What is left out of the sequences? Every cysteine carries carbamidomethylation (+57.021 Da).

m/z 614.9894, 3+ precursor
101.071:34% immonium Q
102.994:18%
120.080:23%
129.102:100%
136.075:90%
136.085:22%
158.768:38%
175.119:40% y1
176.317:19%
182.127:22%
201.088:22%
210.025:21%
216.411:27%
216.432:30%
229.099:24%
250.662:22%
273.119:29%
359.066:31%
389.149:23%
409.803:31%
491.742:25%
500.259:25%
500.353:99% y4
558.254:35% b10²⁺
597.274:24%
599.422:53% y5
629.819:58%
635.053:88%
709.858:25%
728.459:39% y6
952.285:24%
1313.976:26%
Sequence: KSGVENEDQQEVILVR
Confidence in the match: 0.90
Runners-up: none
PTMs: none
Elemental formula: C77H131N23O29
Monoisotopic mass: 1841.9483 Da
Protein match: CWF19-like protein 2 (CWF19L2, Q2TBE0)
Position in protein: 535-550
Observed mass: 1841.946 Da
Order taken from the database: K1-Q10, I13-V15

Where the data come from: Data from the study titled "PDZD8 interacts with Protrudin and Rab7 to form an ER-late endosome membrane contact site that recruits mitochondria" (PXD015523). The origin of the sample is Homo sapiens. Sample conditions: strain: HCT116; material: cells; treatment: DSP crosslinking; extract: immunoprecipitation, on-bead tryptic digest. The protease used was trypsin. MS used: Q Exactive Plus. Peaks come from MaxQuant's processed lists, in which most multiply charged fragments are given as 1+.